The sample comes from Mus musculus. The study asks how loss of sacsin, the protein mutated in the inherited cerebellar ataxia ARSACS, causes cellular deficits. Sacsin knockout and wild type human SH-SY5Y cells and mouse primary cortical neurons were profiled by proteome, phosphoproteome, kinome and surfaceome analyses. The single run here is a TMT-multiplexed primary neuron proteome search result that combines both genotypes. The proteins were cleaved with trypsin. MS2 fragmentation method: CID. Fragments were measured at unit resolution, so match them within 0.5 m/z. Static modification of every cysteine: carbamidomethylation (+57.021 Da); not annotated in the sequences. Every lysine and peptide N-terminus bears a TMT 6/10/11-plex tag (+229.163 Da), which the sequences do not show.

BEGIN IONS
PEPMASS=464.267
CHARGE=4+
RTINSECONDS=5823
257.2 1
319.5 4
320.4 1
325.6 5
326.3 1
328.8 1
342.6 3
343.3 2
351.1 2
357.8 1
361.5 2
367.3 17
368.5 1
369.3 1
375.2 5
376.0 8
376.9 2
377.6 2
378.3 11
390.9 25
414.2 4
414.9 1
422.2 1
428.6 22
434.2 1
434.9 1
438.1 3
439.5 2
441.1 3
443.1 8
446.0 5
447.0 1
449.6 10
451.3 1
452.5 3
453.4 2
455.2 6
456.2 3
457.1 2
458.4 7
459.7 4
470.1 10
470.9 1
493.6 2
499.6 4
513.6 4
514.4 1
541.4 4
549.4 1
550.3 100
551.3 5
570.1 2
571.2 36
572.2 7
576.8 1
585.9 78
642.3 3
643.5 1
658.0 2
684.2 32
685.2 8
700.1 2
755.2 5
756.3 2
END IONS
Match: ILDIACW(+3.99)VHHK (0.85)
PTMs: oxidation to kynurenine on W7; Elemental formula: C79[13C]8H138N20[15N]2O20S; Calculated monoisotopic mass: 1853.0388 Da; Matched intensity: 75%; Protein: Cathepsin D (Ctsd, P18242); Protein positions: 112-122; Species: Mus musculus; Precursor neutral mass: 1853.039 Da
Annotated peaks: 367.3 = y6(3+); 376.0 = y1; 376.9 = y1 isotope; 378.3 = b5(2+); 390.9 = y7(3+); 428.6 = y8(3+); 449.6 = b6-H2O(2+) or b6-NH3(2+); 470.1 = y5(2+); 550.3 = y6(2+); 571.2 = b3; 572.2 = b3 isotope; 585.9 = y7(2+); 642.3 = y8(2+); 684.2 = b4; 685.2 = b4 isotope; 755.2 = b5; 756.3 = b5 isotope